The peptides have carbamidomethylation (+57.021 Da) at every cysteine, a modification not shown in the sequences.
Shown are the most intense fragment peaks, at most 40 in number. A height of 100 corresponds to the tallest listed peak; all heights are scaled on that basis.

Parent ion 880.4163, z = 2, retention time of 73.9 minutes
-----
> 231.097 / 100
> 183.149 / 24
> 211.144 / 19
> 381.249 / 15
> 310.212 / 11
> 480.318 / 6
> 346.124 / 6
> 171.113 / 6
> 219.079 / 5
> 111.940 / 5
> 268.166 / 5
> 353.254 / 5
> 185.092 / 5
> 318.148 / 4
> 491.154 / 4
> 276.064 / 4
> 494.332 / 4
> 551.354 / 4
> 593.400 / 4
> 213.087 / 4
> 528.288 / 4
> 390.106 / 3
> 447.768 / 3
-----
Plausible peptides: {"LGIPIVAM[Oxidation]LDTNCDPD": "probable, 90%"}
PTMs: oxidation on M8; Molecular formula: C74H122N18O27S2; Calculated monoisotopic mass: 1758.8168 Da; Explained intensity: 91%; Bond coverage: 6 of 15; Measured neutral mass: 1758.818 Da; Order not fixed by the main ion series: L1-G2, I3-P4, A7-C13, P15-D16
Peak assignments: 231.097: y_2, 183.149: internal IP-28, 211.144: internal IP, 381.249: b_4, 310.212: internal PIV, 346.124: y_3, 171.113: b_2, 219.079: internal AM[Oxidation], 268.166: internal GIP, 353.254: a_4, 318.148: internal VAM[Oxidation], 491.154: internal DTNC, 276.064: internal CD, 494.332: b_5, 593.400: b_6, 213.087: y_2-18, 528.288: internal PIVAM[Oxidation], 390.106: internal NCD

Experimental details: The sample material stems from Synechococcus elongatus PCC 7942 = FACHB-805. Conditions of this sample: strain: PCC 7942; material: isolated thylakoid membranes; genotype: wild type; medium: BG11; treatment: growth light (40 µmol photons m-2 s-1); time: 14 days. The peptides result from digestion with trypsin. The mass spectrometer used for acquisition was Q Exactive.